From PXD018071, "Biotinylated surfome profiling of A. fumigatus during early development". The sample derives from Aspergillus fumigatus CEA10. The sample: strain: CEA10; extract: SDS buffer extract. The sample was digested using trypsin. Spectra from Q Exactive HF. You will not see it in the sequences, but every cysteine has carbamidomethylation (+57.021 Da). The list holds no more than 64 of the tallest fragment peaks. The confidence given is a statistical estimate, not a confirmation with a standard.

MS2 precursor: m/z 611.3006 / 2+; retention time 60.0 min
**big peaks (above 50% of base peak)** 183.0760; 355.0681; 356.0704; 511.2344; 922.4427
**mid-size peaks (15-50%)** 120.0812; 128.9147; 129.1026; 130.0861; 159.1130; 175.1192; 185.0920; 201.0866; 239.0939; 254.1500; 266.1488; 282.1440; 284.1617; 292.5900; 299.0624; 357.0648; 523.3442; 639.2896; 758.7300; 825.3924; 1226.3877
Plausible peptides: {"(+42.01)-ASVPSVQCFGK": 0.99}
Formula: C53H84N14O17S; Calculated monoisotopic mass: 1220.5860 Da; Precursor mass error: +0.6 ppm; Share of listed intensity explained: 55%; Backbone bonds with an ion: 5 of 10; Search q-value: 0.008; Protein: 40S ribosomal protein S16 (RPS16, A0A229Y9A1); Species: Aspergillus fumigatus; Observed mass: 1220.587 Da
Annotated peaks: 511.2344 y4 | 639.2896 y5 | 825.3924 y7 | 922.4427 y8 | 201.0866 b2 | 129.1026 y1-H2O | 130.0861 y1-NH3 | 183.0760 b2-H2O | 282.1440 b3-H2O | 185.0920 internal PS | 266.1488 internal SVP-H2O | 284.1617 internal SVP | 120.0812 F immonium